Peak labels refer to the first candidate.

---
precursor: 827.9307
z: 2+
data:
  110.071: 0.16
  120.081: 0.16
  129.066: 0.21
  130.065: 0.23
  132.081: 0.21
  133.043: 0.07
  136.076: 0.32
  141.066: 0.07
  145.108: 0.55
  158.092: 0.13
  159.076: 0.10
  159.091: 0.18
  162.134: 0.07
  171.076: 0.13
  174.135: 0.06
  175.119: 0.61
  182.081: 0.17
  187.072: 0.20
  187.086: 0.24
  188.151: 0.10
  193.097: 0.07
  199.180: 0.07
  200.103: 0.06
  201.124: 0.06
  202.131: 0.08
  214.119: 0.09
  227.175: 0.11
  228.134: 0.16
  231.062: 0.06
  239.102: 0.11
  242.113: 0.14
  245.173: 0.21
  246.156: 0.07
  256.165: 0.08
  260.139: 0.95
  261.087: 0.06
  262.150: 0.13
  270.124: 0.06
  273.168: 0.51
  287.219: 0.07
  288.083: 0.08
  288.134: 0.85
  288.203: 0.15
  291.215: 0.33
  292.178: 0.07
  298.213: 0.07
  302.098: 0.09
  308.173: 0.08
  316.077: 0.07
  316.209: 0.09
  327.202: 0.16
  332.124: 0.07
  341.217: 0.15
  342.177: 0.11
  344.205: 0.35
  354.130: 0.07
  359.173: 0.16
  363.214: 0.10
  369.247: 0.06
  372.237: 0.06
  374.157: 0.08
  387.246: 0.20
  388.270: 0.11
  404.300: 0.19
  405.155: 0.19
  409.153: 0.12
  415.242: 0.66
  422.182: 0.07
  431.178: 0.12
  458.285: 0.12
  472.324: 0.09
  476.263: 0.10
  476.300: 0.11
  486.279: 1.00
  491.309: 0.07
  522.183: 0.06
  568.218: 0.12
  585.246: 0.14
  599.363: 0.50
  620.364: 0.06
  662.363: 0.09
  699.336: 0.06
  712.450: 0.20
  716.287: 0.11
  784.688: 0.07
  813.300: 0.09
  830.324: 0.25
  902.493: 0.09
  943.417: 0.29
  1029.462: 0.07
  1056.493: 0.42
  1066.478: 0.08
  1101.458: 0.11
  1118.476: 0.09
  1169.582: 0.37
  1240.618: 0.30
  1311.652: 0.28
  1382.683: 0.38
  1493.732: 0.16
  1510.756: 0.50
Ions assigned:
mz,ion
486.279,b4
415.242,b3
175.119,y1
145.108,tag ion
273.168,b1
599.363,b5
1056.493,y8
1382.683,y12
1169.582,y9
344.205,b2
136.076,Y immonium
1240.618,y10
943.417,y7
1311.652,y11
830.324,y6
245.173,a1
387.246,a3
712.450,b6
405.155,y3-NH3
327.202,AAAI internal
359.173,LNM internal
228.134,LN internal
341.217,ILN internal
585.246,y4
158.092,y1-NH3
262.150,y2
568.218,y4-NH3
458.285,a4
409.153,NMY internal
227.175,II internal
716.287,y5
214.119,AAA internal
813.300,y6-NH3
316.209,a2
256.165,AAI internal
422.182,y3
199.180,II-CO internal
133.043,C(cam) immonium
298.213,AII internal
369.247,AAII internal
Likeliest peptide: [iTRAQ4plex]-QAAAIILNMYC[Carbamidomethyl]SR
Reliability: 0.99
Not ruled out: none
Calculated monoisotopic mass: 1653.8453 Da | Matched intensity: 54% | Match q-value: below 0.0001 | Protein match: Stalled ribosome sensor GCN1 (Gcn1, E9PVA8) | Protein positions: 2169-2181 | Organism: Mus musculus | Order not fixed by the main ion series: none

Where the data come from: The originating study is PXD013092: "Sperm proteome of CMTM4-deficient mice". Sample origin: Mus musculus. Protease used: trypsin. What were the spectra measured on? Q Exactive.